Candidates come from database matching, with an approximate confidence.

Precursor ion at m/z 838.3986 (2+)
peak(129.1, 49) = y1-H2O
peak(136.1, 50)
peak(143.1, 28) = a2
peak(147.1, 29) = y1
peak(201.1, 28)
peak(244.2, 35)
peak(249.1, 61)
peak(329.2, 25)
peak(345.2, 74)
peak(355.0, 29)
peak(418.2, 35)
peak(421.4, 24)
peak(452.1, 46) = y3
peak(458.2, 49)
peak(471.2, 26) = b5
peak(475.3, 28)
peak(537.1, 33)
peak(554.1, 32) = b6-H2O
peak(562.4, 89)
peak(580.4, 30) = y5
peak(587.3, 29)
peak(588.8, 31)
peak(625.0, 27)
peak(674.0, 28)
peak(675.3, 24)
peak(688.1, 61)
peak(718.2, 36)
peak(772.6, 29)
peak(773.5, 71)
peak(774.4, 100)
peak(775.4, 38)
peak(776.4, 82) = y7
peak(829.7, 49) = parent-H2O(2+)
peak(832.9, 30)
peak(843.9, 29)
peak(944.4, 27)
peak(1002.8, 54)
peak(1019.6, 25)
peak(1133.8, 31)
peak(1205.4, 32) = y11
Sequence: AVGNETQAEPVGAW[+31.9898]SK - 40%; something else - 60%
Neutral mass: 1674.783 Da

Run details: In terms of species, the sample is from Xenopus laevis. Conditions of this sample: material: egg extract; extract: biotinylated H3.3 N-terminal tail peptide pull-down, streptavidin beads. Digestion enzyme: trypsin. Spectra from Orbitrap Fusion, fragmentation method HCD. Fragment tolerance: 0.5 m/z.